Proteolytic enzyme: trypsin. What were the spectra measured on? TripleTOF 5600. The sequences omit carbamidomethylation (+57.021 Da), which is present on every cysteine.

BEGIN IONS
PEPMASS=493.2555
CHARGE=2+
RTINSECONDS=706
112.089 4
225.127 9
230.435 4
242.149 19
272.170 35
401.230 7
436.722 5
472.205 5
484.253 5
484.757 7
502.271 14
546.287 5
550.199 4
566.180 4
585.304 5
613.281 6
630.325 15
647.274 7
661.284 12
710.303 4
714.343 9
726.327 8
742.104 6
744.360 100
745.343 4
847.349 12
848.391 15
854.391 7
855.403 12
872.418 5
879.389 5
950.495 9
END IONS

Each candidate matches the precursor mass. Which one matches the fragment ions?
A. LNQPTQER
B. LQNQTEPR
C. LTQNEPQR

Candidate B: LQNQTEPR.

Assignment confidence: confident
Annotation: 112.09 is Imm-R-NH3 | 225.13 is b_2-NH3 | 242.15 is b_2 | 272.17 is y_2 | 436.72 is y_7 2+ | 484.25 is b_4 | 502.27 is y_4 | 585.30 is b_5 | 630.33 is y_5 | 714.34 is b_6 | 744.36 is y_6 | 855.40 is y_7-NH3 | 872.42 is y_7